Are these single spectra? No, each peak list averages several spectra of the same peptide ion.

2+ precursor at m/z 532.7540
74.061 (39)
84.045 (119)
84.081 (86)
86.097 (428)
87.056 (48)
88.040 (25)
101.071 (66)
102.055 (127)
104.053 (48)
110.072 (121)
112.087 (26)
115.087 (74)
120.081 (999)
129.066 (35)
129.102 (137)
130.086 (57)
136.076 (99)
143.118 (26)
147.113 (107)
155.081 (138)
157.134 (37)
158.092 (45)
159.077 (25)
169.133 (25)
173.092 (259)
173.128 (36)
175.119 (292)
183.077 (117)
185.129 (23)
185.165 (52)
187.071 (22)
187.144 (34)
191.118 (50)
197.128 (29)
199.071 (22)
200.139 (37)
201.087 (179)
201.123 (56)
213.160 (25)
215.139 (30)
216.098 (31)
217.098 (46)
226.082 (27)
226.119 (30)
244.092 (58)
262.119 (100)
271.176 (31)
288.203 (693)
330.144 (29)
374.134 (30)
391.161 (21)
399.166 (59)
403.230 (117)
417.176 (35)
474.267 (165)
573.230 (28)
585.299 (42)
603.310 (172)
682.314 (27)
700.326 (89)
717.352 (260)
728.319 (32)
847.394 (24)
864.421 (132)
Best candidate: EAFNEADIR (0.99)
Modified residues: none | Formula: C45H69N13O17 | Theoretical neutral mass: 1063.4934 Da | From protein: Galactonate operon transcriptional repressor (dgoR, P31460) | Location: 140-148
Fragment ions:
74.061 (39) none
84.045 (119) immonium E-18
84.081 (86) none
86.097 (428) immonium L/I
87.056 (48) immonium N
88.040 (25) immonium D
101.071 (66) none
102.055 (127) a1
104.053 (48) none
110.072 (121) none
112.087 (26) immonium R-17
115.087 (74) none
120.081 (999) immonium F
129.066 (35) none
129.102 (137) none
130.086 (57) none
136.076 (99) none
143.118 (26) none
147.113 (107) none
155.081 (138) none
157.134 (37) none
158.092 (45) y1-17
159.077 (25) internal-AD-28
169.133 (25) none
173.092 (259) a2
173.128 (36) none
175.119 (292) y1
183.077 (117) b2-18
185.129 (23) none
185.165 (52) none
187.071 (22) internal-AD
187.144 (34) none
191.118 (50) none
197.128 (29) none
199.071 (22) none
200.139 (37) none
201.087 (179) b2
201.123 (56) none
213.160 (25) none
215.139 (30) none
216.098 (31) internal-NE-28
217.098 (46) none
226.082 (27) internal-NE-18
226.119 (30) none
244.092 (58) internal-NE
262.119 (100) internal-FN
271.176 (31) y2-17
288.203 (693) y2
330.144 (29) b3-18
374.134 (30) none
391.161 (21) internal-FNE
399.166 (59) none
403.230 (117) y3
417.176 (35) none
474.267 (165) y4
573.230 (28) b5-18
585.299 (42) y5-18
603.310 (172) y5
682.314 (27) none
700.326 (89) y6-17
717.352 (260) y6
728.319 (32) none
847.394 (24) y7-17
864.421 (132) y7

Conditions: Origin (species): Escherichia coli. Fragmentation method: HCD.